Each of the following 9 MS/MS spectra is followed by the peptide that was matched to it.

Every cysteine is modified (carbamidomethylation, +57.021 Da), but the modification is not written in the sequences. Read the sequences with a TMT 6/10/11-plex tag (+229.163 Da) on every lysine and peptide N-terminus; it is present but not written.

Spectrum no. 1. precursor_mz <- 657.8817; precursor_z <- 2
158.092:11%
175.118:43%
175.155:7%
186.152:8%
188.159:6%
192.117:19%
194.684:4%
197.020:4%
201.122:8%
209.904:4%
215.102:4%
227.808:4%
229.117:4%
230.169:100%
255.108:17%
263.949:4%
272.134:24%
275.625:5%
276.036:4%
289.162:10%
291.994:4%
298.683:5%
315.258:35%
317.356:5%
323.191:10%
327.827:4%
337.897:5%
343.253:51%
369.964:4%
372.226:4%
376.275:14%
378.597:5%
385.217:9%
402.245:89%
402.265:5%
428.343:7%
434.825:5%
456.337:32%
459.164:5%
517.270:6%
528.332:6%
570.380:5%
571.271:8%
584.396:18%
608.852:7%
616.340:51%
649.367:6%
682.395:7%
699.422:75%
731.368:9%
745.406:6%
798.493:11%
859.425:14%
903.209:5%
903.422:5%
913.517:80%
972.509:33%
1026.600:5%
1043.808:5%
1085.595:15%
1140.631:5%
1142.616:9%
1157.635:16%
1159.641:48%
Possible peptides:
1. LLQDVDINR (99%)
Formula: C54[13C]4H100N15[15N]O18; Calculated monoisotopic mass: 1313.7506 Da; Order not shown by the fragments: none
Fragment assignments: 175.118 is y1, 289.162 is y2, 402.245 is y3, 517.270 is y4, 616.340 is y5, 731.368 is y6, 859.425 is y7, 972.509 is y8, 343.253 is b1, 456.337 is b2, 584.396 is b3, 699.422 is b4, 798.493 is b5, 913.517 is b6, 1026.600 is b7, 158.092 is y1-NH3, 272.134 is y2-NH3, 385.217 is y3-NH3, 682.395 is b4-NH3, 315.258 is a1, 428.343 is a2, 649.367 is parent-NH3^2+, 201.122 is internal DI-CO, 215.102 is internal DV, 229.117 is internal DI, 230.169 is tag ion

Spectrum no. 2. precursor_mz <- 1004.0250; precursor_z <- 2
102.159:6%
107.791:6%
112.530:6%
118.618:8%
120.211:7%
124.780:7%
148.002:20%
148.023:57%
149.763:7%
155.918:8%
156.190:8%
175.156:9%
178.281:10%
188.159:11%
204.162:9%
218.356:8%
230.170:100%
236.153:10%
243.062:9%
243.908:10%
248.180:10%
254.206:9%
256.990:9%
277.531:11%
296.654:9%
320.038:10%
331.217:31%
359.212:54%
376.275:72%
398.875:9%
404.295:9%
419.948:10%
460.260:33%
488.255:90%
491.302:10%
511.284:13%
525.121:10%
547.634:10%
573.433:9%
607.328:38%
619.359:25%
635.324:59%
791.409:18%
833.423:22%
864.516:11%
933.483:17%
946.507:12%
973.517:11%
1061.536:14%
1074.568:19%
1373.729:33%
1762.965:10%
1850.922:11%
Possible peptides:
1. EEFPTLQAAGDQDK (99%)
Formula: C82[13C]8H141N19[15N]2O30; Calculated monoisotopic mass: 2006.0362 Da; Order not shown by the fragments: P4-T5, G10-D11
Fragment assignments: 376.275 is y1, 491.302 is y2, 619.359 is y3, 791.409 is y5, 933.483 is y7, 1061.536 is y8, 359.212 is b1, 488.255 is b2, 635.324 is b3, 833.423 is b5, 946.507 is b6, 1074.568 is b7, 331.217 is a1, 460.260 is a2, 607.328 is a3, 511.284 is internal PTLQA, 230.170 is tag ion

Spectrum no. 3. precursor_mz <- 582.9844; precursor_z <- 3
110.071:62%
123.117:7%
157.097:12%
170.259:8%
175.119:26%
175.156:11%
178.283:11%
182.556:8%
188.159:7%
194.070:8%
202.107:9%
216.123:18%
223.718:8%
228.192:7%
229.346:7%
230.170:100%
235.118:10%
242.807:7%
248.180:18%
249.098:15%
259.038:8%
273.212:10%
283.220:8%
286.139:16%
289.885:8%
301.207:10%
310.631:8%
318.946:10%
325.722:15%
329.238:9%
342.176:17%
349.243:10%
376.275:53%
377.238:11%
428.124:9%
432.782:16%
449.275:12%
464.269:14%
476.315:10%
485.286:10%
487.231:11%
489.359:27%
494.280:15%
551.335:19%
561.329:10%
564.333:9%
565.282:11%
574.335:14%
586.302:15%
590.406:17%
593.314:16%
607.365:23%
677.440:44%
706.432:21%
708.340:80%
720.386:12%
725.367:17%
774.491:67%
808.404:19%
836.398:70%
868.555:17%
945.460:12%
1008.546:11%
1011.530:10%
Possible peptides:
1. FSEDQHPSTLK (99%)
Formula: C72[13C]8H125N17[15N]2O24; Calculated monoisotopic mass: 1745.9354 Da; Order not shown by the fragments: none
Fragment assignments: 376.275 is y1, 489.359 is y2, 590.406 is y3, 677.440 is y4, 774.491 is y5, 377.238 is b1, 464.269 is b2, 593.314 is b3, 708.340 is b4, 836.398 is b5, 487.231 is b6^2+, 349.243 is a1, 808.404 is a5, 235.118 is internal HP, 286.139 is internal PST, 110.071 is H immonium, 230.170 is tag ion

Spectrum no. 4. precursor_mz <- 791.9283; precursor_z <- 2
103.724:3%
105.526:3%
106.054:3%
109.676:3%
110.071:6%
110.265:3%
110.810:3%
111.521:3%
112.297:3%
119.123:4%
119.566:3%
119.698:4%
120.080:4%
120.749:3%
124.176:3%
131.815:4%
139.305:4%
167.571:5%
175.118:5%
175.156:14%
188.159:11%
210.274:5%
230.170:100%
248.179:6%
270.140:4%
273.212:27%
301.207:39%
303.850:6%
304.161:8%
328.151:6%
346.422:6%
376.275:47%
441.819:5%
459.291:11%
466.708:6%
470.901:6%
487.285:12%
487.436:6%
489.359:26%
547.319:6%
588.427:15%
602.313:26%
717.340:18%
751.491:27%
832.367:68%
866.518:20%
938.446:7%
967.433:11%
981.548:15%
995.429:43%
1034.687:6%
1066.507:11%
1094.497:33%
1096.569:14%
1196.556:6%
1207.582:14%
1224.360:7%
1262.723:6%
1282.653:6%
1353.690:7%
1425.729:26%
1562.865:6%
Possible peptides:
1. AWDDDYVLK (99%)
Formula: C68[13C]8H113N13[15N]2O21; Calculated monoisotopic mass: 1581.8445 Da; Order not shown by the fragments: none
Fragment assignments: 376.275 is y1, 489.359 is y2, 588.427 is y3, 751.491 is y4, 866.518 is y5, 981.548 is y6, 1096.569 is y7, 1282.653 is y8, 301.207 is b1, 487.285 is b2, 602.313 is b3, 717.340 is b4, 832.367 is b5, 995.429 is b6, 1094.497 is b7, 1207.582 is b8, 273.212 is a1, 459.291 is a2, 967.433 is a6, 1066.507 is a7, 230.170 is tag ion

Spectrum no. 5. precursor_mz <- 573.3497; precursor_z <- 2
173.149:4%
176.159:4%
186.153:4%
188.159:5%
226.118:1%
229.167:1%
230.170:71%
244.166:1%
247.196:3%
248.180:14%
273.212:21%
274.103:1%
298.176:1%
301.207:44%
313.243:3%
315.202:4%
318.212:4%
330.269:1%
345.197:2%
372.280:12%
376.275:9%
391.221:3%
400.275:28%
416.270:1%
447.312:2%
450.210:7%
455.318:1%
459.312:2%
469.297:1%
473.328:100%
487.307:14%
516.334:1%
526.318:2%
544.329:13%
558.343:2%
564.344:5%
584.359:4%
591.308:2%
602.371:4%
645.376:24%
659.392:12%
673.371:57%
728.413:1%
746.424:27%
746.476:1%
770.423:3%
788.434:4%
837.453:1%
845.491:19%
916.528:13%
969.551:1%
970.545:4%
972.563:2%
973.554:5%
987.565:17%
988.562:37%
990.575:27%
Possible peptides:
1. AVTGDPK (99%)
Formula: C45[13C]8H90N10[15N]2O15; Calculated monoisotopic mass: 1144.6858 Da; Order not shown by the fragments: none
Fragment assignments: 376.275 is y1, 473.328 is y2, 645.376 is y4, 746.424 is y5, 845.491 is y6, 301.207 is b1, 400.275 is b2, 558.343 is b4, 673.371 is b5, 770.423 is b6, 455.318 is y2-H2O, 728.413 is y5-H2O, 273.212 is a1, 372.280 is a2, 564.344 is parent-H2O^2+, 274.103 is internal TGD, 230.170 is tag ion

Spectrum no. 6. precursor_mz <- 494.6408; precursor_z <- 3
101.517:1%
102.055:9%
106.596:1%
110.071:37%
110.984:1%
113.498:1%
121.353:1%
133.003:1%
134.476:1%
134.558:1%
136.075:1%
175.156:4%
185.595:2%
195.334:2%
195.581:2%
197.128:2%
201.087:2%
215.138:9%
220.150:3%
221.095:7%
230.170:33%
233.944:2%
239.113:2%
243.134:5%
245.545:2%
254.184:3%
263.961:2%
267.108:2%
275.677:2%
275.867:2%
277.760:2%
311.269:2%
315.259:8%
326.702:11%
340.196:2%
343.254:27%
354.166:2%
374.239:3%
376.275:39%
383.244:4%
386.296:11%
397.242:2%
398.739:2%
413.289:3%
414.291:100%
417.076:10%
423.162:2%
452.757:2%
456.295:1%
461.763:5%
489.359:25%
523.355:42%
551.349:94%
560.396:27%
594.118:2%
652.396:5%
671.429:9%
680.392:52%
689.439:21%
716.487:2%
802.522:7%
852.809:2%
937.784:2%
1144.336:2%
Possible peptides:
1. LAHEIEALK (99%)
Formula: C62[13C]8H118N14[15N]2O18; Calculated monoisotopic mass: 1480.9019 Da; Order not shown by the fragments: none
Fragment assignments: 376.275 is y1, 489.359 is y2, 560.396 is y3, 689.439 is y4, 802.522 is y5, 343.254 is b1, 414.291 is b2, 551.349 is b3, 680.392 is b4, 397.242 is b5^2+, 461.763 is b6^2+, 671.429 is y4-H2O, 452.757 is b6-H2O^2+, 315.259 is a1, 386.296 is a2, 523.355 is a3, 652.396 is a4, 201.087 is internal EA, 215.138 is internal EI-CO, 239.113 is internal HE-CO, 243.134 is internal EI, 267.108 is internal HE, 102.055 is E immonium, 110.071 is H immonium, 230.170 is tag ion

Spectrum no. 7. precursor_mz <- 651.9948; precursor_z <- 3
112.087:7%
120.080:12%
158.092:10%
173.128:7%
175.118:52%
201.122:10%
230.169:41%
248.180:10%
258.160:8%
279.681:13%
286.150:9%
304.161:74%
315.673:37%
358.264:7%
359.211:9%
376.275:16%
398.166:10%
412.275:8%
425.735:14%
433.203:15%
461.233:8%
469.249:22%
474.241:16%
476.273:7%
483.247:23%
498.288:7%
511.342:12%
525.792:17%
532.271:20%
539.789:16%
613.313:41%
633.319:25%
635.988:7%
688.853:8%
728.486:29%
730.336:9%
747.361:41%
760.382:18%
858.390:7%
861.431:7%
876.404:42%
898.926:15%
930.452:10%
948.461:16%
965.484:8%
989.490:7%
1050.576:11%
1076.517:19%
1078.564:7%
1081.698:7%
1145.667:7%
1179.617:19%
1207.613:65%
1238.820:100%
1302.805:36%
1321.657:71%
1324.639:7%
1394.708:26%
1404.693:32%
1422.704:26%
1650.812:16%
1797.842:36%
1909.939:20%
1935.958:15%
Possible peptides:
1. ERDFTSLENTVEER (99%)
Formula: C79[13C]4H133N22[15N]O31; Calculated monoisotopic mass: 1952.9642 Da; Order not shown by the fragments: F4-T5
Fragment assignments: 175.118 is y1, 304.161 is y2, 433.203 is y3, 532.271 is y4, 633.319 is y5, 747.361 is y6, 876.404 is y7, 989.490 is y8, 1076.517 is y9, 1324.639 is y11, 359.211 is b1, 258.160 is b2^2+, 315.673 is b3^2+, 965.484 is b6, 483.247 is b6^2+, 1078.564 is b7, 539.789 is b7^2+, 1207.613 is b8, 1321.657 is b9, 1422.704 is b10, 1650.812 is b12, 158.092 is y1-NH3, 286.150 is y2-H2O, 730.336 is y6-NH3, 858.390 is y7-H2O, 498.288 is b2-NH3, 613.313 is b3-NH3, 760.382 is b4-NH3, 861.431 is b5-NH3, 948.461 is b6-NH3, 474.241 is b6-H2O^2+, 1404.693 is b10-H2O, 1050.576 is a7, 1179.617 is a8, 1394.708 is a10, 173.128 is internal SL-CO, 201.122 is internal SL, 112.087 is R-NH3 immonium, 120.080 is F immonium, 230.169 is tag ion

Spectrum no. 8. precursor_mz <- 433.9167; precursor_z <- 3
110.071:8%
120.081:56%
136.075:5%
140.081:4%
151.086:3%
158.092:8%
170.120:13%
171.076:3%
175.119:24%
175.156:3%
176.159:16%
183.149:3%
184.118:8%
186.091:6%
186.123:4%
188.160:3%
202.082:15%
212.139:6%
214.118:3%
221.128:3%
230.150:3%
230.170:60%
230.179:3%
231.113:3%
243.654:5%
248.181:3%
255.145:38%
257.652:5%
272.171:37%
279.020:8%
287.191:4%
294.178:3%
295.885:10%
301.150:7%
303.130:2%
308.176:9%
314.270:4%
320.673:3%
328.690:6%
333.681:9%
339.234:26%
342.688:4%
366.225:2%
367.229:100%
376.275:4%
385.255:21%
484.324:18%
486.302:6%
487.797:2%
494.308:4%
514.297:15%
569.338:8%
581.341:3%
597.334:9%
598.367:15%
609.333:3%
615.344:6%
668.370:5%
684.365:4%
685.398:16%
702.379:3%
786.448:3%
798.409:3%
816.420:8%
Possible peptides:
1. HFTSNVLPR (99%)
Formula: C56[13C]4H95N16[15N]O15; Calculated monoisotopic mass: 1298.7298 Da; Order not shown by the fragments: none
Fragment assignments: 175.119 is y1, 272.171 is y2, 385.255 is y3, 484.324 is y4, 598.367 is y5, 685.398 is y6, 786.448 is y7, 367.229 is b1, 184.118 is b1^2+, 514.297 is b2, 257.652 is b2^2+, 615.344 is b3, 308.176 is b3^2+, 702.379 is b4, 816.420 is b5, 158.092 is y1-NH3, 255.145 is y2-NH3, 581.341 is y5-NH3, 668.370 is y6-NH3, 597.334 is b3-H2O, 684.365 is b4-H2O, 342.688 is b4-H2O^2+, 798.409 is b5-H2O, 339.234 is a1, 486.302 is a2, 186.123 is internal NV-CO, 202.082 is internal SN, 214.118 is internal NV, 301.150 is internal SNV, 303.130 is internal TSN, 110.071 is H immonium, 120.081 is F immonium, 230.170 is tag ion

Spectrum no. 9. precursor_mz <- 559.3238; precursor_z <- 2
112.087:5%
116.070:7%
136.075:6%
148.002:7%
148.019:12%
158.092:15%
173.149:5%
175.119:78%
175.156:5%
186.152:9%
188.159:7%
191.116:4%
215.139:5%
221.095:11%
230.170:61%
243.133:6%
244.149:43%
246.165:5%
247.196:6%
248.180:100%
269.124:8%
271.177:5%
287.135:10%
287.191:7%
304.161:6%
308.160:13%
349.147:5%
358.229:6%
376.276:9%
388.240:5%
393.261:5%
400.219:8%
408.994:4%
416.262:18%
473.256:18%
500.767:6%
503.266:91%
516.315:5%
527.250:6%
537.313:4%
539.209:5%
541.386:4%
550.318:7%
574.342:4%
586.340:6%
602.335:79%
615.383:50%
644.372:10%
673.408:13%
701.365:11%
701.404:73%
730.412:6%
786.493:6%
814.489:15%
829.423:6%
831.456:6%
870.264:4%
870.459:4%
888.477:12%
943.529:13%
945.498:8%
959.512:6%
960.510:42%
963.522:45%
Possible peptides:
1. GTDVVLER (99%)
Formula: C45[13C]4H85N12[15N]O16; Calculated monoisotopic mass: 1116.6342 Da; Order not shown by the fragments: none
Fragment assignments: 175.119 is y1, 304.161 is y2, 516.315 is y4, 615.383 is y5, 730.412 is y6, 831.456 is y7, 287.191 is b1, 388.240 is b2, 503.266 is b3, 602.335 is b4, 701.404 is b5, 814.489 is b6, 943.529 is b7, 158.092 is y1-NH3, 287.135 is y2-NH3, 400.219 is y3-NH3, 574.342 is a4, 673.408 is a5, 786.493 is a6, 550.318 is parent-H2O^2+, 215.139 is internal LE-CO, 243.133 is internal LE, 112.087 is R-NH3 immonium, 230.170 is tag ion

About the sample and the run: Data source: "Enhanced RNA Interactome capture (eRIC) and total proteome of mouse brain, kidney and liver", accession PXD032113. Sample source (organism): Mus musculus. Organ cryosections UV-crosslinked (254 nm) or not, lysed, poly(A) RNPs captured on LNA2.T beads and RNase-eluted; SP3 digestion, TMT10plex labelling, high-pH fractionation; nano-LC C18 on Orbitrap Fusion Lumos, positive DDA. Protease used: trypsin. Source instrument: Orbitrap Fusion Lumos.